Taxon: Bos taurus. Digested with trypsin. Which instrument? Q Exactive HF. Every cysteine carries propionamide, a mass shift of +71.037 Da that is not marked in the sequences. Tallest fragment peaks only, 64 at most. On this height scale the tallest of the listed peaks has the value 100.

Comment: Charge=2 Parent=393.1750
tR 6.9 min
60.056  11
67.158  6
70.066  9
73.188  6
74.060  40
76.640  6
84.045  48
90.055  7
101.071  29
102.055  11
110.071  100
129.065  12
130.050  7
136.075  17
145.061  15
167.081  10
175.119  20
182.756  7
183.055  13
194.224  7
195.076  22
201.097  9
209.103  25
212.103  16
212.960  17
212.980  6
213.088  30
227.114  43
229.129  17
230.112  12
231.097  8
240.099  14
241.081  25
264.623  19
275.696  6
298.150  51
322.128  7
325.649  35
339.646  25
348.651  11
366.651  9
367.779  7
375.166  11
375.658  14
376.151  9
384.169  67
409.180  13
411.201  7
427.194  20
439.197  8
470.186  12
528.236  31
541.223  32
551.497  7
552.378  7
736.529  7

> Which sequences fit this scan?
QETEAHA
Confidence: 98%

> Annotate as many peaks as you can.
74.06: immonium T | 84.05: immonium E-H2O | 90.06: y1 | 101.07: a1 | 102.06: immonium E | 110.07: immonium H | 209.10: y2-H2O | 213.09: int(ET-H2O) | 227.11: y2 | 230.11: a2 | 231.10: int(ET) | 240.10: b2-H2O | 241.08: b2-NH3 | 264.62: y5++ | 298.15: y3 | 339.65: b6-H2O++ | 348.65: b6++ | 384.17: parent-H2O++ | 409.18: y4-H2O | 427.19: y4 | 439.20: int(TEAH) | 470.19: b4-H2O | 528.24: y5 | 541.22: b5-H2O

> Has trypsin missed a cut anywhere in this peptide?
No, none.

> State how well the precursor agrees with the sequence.
The m/z should be 393.1748 in theory, so the error is +0.4 ppm.